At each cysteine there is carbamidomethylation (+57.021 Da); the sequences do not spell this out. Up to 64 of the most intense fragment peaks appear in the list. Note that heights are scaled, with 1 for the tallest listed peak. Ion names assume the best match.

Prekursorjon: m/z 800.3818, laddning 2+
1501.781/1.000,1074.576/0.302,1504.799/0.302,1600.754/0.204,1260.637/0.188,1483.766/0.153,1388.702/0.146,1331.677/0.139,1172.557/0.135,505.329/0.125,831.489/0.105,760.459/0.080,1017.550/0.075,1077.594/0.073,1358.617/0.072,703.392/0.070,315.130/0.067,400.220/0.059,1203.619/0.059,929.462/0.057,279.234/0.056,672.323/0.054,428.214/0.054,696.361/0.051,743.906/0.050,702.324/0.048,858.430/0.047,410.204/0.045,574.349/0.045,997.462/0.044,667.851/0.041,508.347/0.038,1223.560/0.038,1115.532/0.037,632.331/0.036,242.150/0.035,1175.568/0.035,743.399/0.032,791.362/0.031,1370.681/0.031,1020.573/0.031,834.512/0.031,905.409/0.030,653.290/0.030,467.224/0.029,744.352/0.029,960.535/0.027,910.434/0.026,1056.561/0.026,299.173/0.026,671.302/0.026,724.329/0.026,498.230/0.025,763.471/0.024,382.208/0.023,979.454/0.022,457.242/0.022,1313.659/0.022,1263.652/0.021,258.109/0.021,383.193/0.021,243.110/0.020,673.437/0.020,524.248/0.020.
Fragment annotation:
315.130 → b3+
400.220 → a4+
410.204 → b4-H2O+
428.214 → b4+
791.362 → p-H2O++
1074.576 → y9-H3PO4+
1172.557 → y9+
Proposed peptide: NEAIVM(ox)KEAS(ph)RQK
Match probability: 60%
Neutral mass: 1598.749 Da

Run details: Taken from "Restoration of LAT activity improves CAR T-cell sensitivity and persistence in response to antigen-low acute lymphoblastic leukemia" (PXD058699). Biological source: Homo sapiens. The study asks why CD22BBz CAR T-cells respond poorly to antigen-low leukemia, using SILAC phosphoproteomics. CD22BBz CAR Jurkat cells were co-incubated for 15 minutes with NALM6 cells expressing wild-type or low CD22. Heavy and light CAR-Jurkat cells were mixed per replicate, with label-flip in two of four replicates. Enzymatic digestion was performed using trypsin. Run on Q Exactive HF-X. The software merged each recognised isotope cluster into one peak at charge 1.